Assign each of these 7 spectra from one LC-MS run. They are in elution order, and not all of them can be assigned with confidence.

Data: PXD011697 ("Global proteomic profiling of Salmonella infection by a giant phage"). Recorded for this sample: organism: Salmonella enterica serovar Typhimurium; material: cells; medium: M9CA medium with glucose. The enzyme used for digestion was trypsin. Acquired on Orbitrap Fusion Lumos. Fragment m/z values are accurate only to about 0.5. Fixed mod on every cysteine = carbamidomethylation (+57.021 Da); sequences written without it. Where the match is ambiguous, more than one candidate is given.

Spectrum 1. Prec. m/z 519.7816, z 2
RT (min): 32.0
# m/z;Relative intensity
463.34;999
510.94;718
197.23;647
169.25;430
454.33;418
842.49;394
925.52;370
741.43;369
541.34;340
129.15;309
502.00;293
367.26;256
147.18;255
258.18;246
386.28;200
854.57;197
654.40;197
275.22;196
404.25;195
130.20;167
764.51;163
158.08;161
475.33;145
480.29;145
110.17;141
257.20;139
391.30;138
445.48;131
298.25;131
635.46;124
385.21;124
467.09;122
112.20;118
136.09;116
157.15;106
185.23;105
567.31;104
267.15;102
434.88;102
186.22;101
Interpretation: no peptide assigned

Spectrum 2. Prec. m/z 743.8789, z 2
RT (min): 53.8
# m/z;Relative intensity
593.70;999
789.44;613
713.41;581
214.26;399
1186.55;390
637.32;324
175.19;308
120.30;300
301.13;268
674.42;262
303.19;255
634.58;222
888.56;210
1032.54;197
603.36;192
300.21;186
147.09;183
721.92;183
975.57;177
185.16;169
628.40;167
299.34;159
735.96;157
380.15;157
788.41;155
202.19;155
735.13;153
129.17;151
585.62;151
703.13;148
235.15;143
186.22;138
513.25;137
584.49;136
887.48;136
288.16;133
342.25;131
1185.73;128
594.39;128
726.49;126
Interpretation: VNSPGGSVN(deam)ASEVIR - 0.95
Calculated monoisotopic mass: 1485.7423 Da; Matched intensity: 53%; Bonds covered: 10 of 14; Order not fixed by the main ion series: V1-N2, P4-G5, S11-V13
Assignments: y1 (175.19), b2 (214.26), y2 (288.16), b3 (301.13), b4-H2O (380.15), y12(2+) (593.70), y5 (603.36), y13-H2O(2+) (628.40), y13(2+) (637.32), y6 (674.42), p-H2O(2+) (735.13), y7 (789.44), y8 (888.56), y9 (975.57), y10 (1032.54), y12 (1186.55)

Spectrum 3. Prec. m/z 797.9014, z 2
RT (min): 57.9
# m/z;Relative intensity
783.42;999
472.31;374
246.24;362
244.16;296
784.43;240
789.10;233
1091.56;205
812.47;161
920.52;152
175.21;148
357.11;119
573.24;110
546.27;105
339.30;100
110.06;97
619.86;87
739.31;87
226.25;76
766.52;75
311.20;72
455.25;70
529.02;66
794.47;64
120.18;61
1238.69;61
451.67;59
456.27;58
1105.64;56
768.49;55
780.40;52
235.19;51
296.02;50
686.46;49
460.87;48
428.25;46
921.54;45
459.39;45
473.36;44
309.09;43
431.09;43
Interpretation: ENLFGNHPLTPEAR - 0.99
Calculated monoisotopic mass: 1593.7900 Da; Matched intensity: 85%; Bonds covered: 10 of 13; Order not fixed by the main ion series: E1-N2, G5-N6, P11-E12
Assignments: immonium H (110.06), immonium F (120.18), y1 (175.21), b2-H2O (226.25), b2 (244.16), y2 (246.24), b3-H2O (339.30), b3 (357.11), y8(2+) (460.87), y4 (472.31), y4+i (473.36), y10(2+) (546.27), y5 (573.24), y11(2+) (619.86), y6 (686.46), y7-NH3 (766.52), y7 (783.42), y7+i (784.43), p-H2O(2+) (789.10), b7-H2O (794.47), b7 (812.47), y8 (920.52), y8+i (921.54), y10 (1091.56), b10-H2O (1105.64), y11 (1238.69)

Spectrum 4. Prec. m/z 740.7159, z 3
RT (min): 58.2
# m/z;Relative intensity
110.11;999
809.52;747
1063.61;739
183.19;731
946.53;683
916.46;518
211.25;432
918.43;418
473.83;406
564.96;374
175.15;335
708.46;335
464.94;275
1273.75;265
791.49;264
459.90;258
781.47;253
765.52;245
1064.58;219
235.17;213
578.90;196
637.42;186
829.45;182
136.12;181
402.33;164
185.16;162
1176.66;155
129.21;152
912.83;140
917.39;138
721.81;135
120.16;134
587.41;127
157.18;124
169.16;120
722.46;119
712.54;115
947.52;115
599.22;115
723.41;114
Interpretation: RVFAYATHPIFSGNAANNLR isolated at M+1 - 0.90
Calculated monoisotopic mass: 2218.1396 Da; Matched intensity: 66%; Bonds covered: 10 of 19; Order not fixed by the main ion series: R1-A6, G13-A15, A16-N17, N18-L19
Assignments: immonium H (110.11), immonium F (120.16), a1 (129.21), immonium Y (136.12), y1-H2O (157.18), y1 (175.15), y3 (402.33), b8(2+) (473.83), b10(2+) (578.90), y5 (587.41), b5 or y12(2+) (637.42), b6 (708.46), b14(2+) or a7 (781.47), b7-H2O (791.49), b7 (809.52), y8 (829.45), y9 (916.46), y9+i (917.39), b8 (946.53), b8+i (947.52), y10 (1063.61), y10+i (1064.58), y11 (1176.66), y12 (1273.75)

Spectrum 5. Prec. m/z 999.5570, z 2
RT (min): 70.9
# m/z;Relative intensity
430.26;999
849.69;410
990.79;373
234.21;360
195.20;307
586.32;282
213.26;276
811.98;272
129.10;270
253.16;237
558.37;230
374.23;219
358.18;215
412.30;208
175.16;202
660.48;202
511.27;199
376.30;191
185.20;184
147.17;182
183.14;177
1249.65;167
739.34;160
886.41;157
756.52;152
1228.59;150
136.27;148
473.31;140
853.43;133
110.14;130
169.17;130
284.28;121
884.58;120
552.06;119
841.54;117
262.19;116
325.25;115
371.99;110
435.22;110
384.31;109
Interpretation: (+26)-VSYPIYHIDNIVKPVSK - 0.90
Calculated monoisotopic mass: 1997.0986 Da; Matched intensity: 61%; Bonds covered: 12 of 16; Order not fixed by the main ion series: V1-S2, I8-D9, I11-V12, P14-V15
Assignments: immonium H (110.14), y1-H2O (129.10), y1 (147.17), a2 (185.20), b2-H2O (195.20), b2 (213.26), y2 (234.21), b3-H2O (358.18), b3 (376.30), y4-H2O (412.30), y4 (430.26), b4 (473.31), y5 (558.37), b5 (586.32), y14(2+) (811.98), y8 (884.58), b7 (886.41), p-H2O(2+) (990.79), b10 (1228.59), y11 (1249.65)

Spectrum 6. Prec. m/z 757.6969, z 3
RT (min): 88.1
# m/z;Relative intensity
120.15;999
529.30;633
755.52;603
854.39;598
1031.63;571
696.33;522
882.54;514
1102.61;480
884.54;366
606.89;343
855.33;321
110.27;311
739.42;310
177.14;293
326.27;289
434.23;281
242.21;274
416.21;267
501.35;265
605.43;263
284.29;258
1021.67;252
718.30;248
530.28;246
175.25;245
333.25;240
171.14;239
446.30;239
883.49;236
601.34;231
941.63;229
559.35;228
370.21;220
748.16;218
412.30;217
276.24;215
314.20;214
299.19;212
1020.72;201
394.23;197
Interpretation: HDYLPLDFQASTSVFDSTAR isolated at M+1 - 0.90
Calculated monoisotopic mass: 2269.0651 Da; Matched intensity: 46%; Bonds covered: 8 of 19; Order not fixed by the main ion series: H1-Y3, P5-L6, F8-T12, S13-V14, F15-D16, S17-A19
Assignments: immonium H (110.27), immonium F (120.15), y1 (175.25), b6(2+) (370.21), b3 (416.21), y4 (434.23), b8(2+) or a4 (501.35), b4 (529.30), b4+i (530.28), y6 (696.33), b6 (739.42), b7 (854.39), b7+i (855.33), y8 (882.54), y8+i (883.49)

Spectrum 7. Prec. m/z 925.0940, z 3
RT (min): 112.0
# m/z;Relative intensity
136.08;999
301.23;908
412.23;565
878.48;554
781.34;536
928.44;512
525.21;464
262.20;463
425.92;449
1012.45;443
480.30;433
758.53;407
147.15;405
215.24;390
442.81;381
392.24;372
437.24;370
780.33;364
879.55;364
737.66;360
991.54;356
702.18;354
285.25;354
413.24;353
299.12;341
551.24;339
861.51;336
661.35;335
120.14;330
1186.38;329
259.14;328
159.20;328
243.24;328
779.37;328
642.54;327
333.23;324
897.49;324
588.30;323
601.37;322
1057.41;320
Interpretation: (ac)-QQILTEEQYLDALEEFGDEFDAK - 0.90
Calculated monoisotopic mass: 2772.2654 Da; Matched intensity: 39%; Bonds covered: 12 of 22; Order not fixed by the main ion series: Q1-Q2, T5-Q8, Y9-D11, A12-L13, G17-E19, D21-A22
Assignments: immonium F (120.14), immonium Y (136.08), y1 (147.15), b2 (299.12), y3 (333.23), b3 (412.23), y4 (480.30), b4 (525.21), b11(2+) (702.18), y7 (781.34), y8 (928.44), b8 (1012.45), y9 (1057.41), y10 (1186.38)